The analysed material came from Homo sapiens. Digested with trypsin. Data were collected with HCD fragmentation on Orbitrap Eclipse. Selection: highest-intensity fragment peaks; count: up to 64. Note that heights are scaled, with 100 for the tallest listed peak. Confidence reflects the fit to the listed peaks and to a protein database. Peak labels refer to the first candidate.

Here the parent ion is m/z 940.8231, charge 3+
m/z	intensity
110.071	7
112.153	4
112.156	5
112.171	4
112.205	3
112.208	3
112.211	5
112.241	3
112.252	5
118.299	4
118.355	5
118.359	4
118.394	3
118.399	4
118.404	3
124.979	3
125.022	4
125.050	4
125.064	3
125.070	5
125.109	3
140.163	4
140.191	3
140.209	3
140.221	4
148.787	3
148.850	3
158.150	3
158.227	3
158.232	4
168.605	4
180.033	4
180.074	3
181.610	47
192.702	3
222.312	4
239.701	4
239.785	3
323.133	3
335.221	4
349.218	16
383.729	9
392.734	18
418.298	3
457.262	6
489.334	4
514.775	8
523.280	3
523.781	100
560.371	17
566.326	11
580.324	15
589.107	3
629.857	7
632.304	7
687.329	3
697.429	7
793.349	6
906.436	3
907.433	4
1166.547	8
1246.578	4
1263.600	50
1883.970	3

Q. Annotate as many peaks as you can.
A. 793.349 -> y6, 906.436 -> y7 +L, 1166.547 -> y9 +PY, 1263.600 -> y10 +P, 632.304 -> y10 2+, 418.298 -> b1 +[TMTpro]-I, 489.334 -> b2 +A, 560.371 -> b3 +A, 697.429 -> b4 +H, 349.218 -> b4 2+, 392.734 -> b5 2+ +S, 523.781 -> b7 2+ +FD, 580.324 -> b8 2+ +I, 629.857 -> b9 2+ +V, 1246.578 -> y10-NH3, 383.729 -> b5-H2O 2+, 457.262 -> b6-H2O 2+, 514.775 -> b7-H2O 2+, 687.329 -> internal PPYLSE, 110.071 -> imm(H)

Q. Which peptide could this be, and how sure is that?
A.
- [TMTpro]-IAAHSFDIVIADPPYLSEEC[Carbamidomethyl]LR [99%]

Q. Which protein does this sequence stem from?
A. EEF1A lysine methyltransferase 1 (EEF1AKMT1, Q8WVE0), residues 130 to 151.

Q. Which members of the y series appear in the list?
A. y6, y7, y9 and y10.